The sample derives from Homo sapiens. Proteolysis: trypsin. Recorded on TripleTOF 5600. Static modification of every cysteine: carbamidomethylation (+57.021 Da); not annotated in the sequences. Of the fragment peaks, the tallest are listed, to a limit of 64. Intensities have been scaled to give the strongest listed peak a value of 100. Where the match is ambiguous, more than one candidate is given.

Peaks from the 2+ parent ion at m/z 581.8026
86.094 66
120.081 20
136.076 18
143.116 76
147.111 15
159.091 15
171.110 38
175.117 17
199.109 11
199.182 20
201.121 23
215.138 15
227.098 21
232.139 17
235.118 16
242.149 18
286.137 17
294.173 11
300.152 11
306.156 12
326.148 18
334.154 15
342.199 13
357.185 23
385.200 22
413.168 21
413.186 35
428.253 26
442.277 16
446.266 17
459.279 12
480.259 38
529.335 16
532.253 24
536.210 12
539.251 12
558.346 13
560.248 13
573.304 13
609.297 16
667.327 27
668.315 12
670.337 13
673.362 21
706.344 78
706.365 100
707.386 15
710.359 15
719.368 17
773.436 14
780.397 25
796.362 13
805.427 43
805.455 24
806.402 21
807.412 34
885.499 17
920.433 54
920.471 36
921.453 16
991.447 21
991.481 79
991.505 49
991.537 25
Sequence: AVANTWTLMR
How sure: probable, 90%
Lower-ranked matches: GIADVPEWFK as its M+1 isotope, outside chance, 5%
The evidence is split between these peptides.
Elemental formula: C51H83N15O14S; Precursor error: -5.0 ppm; Share of listed intensity explained: 26%; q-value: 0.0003; From protein: Kinesin-like protein KIF28P (KIF28P, B7ZC32); Position in protein: 359-368; Protein's organism: Homo sapiens; Order not shown by the fragments: A1-V2, W6-L8
Interpreted peaks (first sequence): y1 = 175.12, y2 = 306.16, y5 = 706.37, y6 = 807.41, y7 = 921.45, b2 = 171.11, b3 = 242.15, a2 = 143.12, internal WTLM = 532.25, L/I immonium = 86.09, W immonium = 159.09